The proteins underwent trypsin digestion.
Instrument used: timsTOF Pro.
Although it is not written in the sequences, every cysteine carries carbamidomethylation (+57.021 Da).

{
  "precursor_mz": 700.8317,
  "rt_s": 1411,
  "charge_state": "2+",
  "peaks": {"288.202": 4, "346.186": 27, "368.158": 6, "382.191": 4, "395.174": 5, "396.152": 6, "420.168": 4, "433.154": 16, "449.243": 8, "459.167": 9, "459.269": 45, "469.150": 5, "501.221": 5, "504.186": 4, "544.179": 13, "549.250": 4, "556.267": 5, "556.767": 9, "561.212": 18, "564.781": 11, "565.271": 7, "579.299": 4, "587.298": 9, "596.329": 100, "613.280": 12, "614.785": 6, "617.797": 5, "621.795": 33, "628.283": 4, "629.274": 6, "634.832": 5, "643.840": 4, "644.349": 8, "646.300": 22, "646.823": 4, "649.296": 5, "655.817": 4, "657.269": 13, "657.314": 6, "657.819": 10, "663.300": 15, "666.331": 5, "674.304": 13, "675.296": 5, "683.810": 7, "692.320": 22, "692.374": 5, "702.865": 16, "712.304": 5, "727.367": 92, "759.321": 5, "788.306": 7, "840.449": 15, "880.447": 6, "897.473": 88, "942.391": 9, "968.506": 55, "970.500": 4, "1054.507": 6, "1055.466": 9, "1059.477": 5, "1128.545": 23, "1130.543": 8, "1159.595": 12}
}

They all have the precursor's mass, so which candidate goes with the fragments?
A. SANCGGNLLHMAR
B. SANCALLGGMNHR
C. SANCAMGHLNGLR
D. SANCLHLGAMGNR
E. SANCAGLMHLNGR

SANCAGLMHLNGR, candidate E. Count of matched b and y ions: 6 for A, 9 for B, 12 for C, 8 for D and 18 for E.

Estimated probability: 0.99
Assigned peaks: 346.186 [y3], 459.269 [y4], 596.329 [y5], 727.367 [y6], 840.449 [y7], 897.473 [y8], 449.243 [y8^2+], 968.506 [y9], 1128.545 [y10], 564.781 [y10^2+], 621.795 [y11^2+], 657.314 [y12^2+], 433.154 [b4], 504.186 [b5], 561.212 [b6], 674.304 [b7], 942.391 [b9], 1055.466 [b10], 579.299 [y5-17], 880.447 [y8-17], 556.267 [y10-17^2+], 613.280 [y11-17^2+], 544.179 [b6-17], 657.269 [b7-17], 788.306 [b8-17], 646.300 [a7], 692.320 [precursor-17^2+], 382.191 [int LMH], 657.819 [y12^2+ isotope]